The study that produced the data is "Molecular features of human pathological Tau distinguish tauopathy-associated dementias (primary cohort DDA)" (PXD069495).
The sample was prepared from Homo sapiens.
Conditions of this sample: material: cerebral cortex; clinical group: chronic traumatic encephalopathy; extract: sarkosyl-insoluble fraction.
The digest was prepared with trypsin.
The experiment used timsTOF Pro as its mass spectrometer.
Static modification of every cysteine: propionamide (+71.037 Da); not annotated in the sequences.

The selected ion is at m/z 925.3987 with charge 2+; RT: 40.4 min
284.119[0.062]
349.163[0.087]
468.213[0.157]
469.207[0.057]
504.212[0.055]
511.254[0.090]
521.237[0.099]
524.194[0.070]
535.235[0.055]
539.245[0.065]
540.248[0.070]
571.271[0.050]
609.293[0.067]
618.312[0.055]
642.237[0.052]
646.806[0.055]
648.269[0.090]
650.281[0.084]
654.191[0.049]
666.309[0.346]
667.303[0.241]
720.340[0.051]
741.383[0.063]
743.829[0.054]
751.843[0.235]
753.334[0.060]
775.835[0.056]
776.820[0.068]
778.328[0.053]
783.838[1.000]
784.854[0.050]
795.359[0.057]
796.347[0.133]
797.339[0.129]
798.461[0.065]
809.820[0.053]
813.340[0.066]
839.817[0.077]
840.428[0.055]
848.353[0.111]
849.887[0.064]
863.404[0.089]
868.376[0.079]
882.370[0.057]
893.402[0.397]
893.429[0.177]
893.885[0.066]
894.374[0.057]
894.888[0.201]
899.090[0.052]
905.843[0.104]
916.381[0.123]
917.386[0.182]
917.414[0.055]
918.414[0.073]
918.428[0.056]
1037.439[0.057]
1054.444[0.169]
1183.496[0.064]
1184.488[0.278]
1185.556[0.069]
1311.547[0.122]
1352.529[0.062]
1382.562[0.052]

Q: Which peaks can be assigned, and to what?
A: 349.163 y2, 609.293 y4, 666.309 y5, 795.359 y6, 1054.444 y8, 1183.496 y9, 1311.547 y10, 1382.562 y11, 783.838 y13^2, 848.353 y14^2, 284.119 b3, 468.213 b5, 539.245 b6, 667.303 b7, 796.347 b8, 1184.488 b11, 751.843 y13-64^2, 521.237 b6-18, 650.281 b7-17, 778.328 b8-18, 1037.439 b10-18, 511.254 a6, 893.402 precursor-64^2, 916.381 precursor-18^2

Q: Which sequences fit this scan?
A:
1. GPEPSAQEQMEGM[+15.9949]LCR: 0.99